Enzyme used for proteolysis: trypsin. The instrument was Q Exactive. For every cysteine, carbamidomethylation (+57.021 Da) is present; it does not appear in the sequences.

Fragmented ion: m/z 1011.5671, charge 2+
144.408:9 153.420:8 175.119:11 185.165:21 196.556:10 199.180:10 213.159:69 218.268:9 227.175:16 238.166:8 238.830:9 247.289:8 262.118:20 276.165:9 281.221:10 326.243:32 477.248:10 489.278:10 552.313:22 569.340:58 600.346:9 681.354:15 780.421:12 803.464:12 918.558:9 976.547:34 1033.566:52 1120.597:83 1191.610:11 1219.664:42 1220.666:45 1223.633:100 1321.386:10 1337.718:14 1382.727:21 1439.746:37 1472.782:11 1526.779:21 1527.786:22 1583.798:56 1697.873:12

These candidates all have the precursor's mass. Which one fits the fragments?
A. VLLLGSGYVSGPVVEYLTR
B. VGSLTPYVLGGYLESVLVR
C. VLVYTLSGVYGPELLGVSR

Choice A (VLLLGSGYVSGPVVEYLTR).

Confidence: 0.99
Identified fragments: 175.119 is y1; 185.165 is a2; 199.180 is internal LL-CO; 213.159 is b2; 227.175 is internal LL; 276.165 is y2; 326.243 is b3; 552.313 is y4; 681.354 is y5; 780.421 is y6; 803.464 is b8; 976.547 is y8; 1033.566 is y9; 1120.597 is y10; 1219.664 is y11; 1220.666 is y11 M+1; 1382.727 is y12; 1439.746 is y13; 1526.779 is y14; 1527.786 is y14 M+1; 1583.798 is y15